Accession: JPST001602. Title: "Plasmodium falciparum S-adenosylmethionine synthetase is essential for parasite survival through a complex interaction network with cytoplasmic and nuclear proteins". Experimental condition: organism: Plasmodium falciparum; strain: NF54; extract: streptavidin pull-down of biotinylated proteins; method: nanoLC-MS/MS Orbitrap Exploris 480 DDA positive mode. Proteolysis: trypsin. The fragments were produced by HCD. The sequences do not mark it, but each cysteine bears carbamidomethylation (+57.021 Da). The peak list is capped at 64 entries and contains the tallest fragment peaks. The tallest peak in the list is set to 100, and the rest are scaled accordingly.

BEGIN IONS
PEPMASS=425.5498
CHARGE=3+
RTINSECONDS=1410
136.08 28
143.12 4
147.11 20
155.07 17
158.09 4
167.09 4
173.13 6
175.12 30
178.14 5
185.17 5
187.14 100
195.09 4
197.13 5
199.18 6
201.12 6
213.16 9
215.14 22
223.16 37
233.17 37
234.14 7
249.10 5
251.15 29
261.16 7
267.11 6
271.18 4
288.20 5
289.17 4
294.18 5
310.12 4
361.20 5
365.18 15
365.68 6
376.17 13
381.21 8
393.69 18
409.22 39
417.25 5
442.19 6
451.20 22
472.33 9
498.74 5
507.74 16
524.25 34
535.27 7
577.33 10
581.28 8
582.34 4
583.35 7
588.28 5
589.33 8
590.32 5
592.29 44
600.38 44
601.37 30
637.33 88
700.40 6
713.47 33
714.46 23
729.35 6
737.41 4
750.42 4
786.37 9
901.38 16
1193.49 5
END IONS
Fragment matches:
158.09  y1-NH3
175.12  y1
233.17  a2
261.16  b2
271.18  y2-NH3
288.20  y2
310.12  DGH internal
365.18  y6^2
393.69  y7^2
442.19  y8-H2O^2
451.20  y8^2
498.74  y9-H2O^2
507.74  y9^2
535.27  y4
581.28  y10^2
592.29  y5
729.35  y6
786.37  y7
Sequences that fit: {"IFLDGHGSCIR": "99%"}
Chemical formula: C55H87N17O16S
Matched intensity: 25%
Bonds covered: 9 of 10
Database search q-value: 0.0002
Precursor neutral mass: 1273.628 Da
Stretches of unproven order: S8-C9
Further peaks fit a co-eluting peptide: TLIDYAR, charge 2, m/z 426.24; its peaks: b2 215.14, y3 409.22, y4 524.25, y5 637.33, y6 750.42